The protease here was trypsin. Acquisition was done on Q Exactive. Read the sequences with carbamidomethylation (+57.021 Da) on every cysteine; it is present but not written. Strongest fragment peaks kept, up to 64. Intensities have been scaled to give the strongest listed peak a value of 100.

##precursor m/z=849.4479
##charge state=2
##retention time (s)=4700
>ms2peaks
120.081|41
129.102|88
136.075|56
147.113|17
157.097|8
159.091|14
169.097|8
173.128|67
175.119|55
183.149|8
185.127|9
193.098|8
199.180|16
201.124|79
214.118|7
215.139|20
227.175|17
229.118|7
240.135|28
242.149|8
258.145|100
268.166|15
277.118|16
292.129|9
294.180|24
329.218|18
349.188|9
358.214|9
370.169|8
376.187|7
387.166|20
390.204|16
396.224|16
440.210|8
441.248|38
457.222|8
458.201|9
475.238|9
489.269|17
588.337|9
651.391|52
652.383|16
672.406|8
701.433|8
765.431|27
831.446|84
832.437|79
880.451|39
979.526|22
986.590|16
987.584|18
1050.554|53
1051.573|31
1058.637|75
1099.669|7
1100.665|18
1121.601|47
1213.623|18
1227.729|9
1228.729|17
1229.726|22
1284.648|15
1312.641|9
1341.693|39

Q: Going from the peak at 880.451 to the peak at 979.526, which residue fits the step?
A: Taking the difference yields 99.075, in agreement with valine (V), residue mass 99.068.

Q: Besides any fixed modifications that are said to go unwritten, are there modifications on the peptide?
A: No reportable modification.

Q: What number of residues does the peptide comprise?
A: Residues: 16.

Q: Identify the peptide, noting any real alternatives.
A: SLGVGYAAVDNPIFFK
Certainty: confident, 99%

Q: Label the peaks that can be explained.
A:
120.081	Imm-F
129.102	y1-H2O
136.075	Imm-Y
147.113	y1
157.097	internal-GV
173.128	a2
201.124	b2
214.118	internal-GVG
240.135	b3-H2O
242.149	internal-AAV
258.145	b3
292.129	internal-GYA
294.180	y2
358.214	internal-PIF
396.224	b5-H2O
441.248	y3
651.391	y5
765.431	y6
880.451	y7
979.526	y8
1050.554	y9
1121.601	y10
1284.648	y11
1341.693	y12

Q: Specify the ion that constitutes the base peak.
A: Peak m/z 258.145 -> b3: the first 3 residues (SLG), charge 1+.

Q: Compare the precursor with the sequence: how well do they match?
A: Theoretical m/z 849.4485; mass error -0.7 ppm.

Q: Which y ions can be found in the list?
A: y1, y2, y3, y5, y6, y7, y8, y9, y10, y11 and y12.

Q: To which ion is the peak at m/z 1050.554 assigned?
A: The peak at m/z 1050.554 comes from y9, that is, the last 9 residues (AVDNPIFFK), charge 1+.